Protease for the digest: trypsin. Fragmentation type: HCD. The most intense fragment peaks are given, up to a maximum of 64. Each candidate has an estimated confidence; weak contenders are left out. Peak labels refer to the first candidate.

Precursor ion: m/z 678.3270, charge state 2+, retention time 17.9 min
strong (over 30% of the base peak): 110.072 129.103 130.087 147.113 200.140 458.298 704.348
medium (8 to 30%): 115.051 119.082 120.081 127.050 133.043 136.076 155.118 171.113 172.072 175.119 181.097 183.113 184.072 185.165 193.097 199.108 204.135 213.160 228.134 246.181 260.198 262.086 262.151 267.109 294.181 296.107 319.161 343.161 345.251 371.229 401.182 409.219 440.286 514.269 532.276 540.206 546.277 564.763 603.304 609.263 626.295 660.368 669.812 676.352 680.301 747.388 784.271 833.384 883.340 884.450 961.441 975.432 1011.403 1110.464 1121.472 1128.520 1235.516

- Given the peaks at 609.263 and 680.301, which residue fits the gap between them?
  Between the peaks lies a gap of 71.038, matching alanine (A), for which the residue mass is 71.037.

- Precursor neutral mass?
  It comes to 1354.639 Da, via (m/z − 1.00728) × 2.

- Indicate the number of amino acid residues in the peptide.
  The peptide is 12 residues long.

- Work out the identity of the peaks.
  [(147.113, "y1 +K"), (246.181, "y2 +V"), (345.251, "y3 +V"), (676.352, "y6 +SED"), (747.388, "y7 +A"), (884.450, "y8 +H"), (1128.520, "y10 +DE"), (564.763, "y10++"), (228.134, "b2 +NI"), (343.161, "b3 +D"), (609.263, "b5 +EH"), (680.301, "b6 +A"), (1011.403, "b9 +SED"), (1110.464, "b10 +V"), (129.103, "y1-H2O"), (130.087, "y1-NH3"), (200.140, "a2"), (669.812, "prec-NH3++"), (110.072, "immonium H")]

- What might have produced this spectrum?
  NIDEHASEDVVK
Confidence in the match: 0.99
Other possibilities: none
Probable second peptide in the scan: GGGGGSTC[+57.0215]YNC[+57.0215]QETGHFSR (3+), giving b2 115.051, b3 172.072, y1 175.119, y2 262.151, y3 409.219, y4 546.277, y5 603.304, y6 704.348, y10 1235.516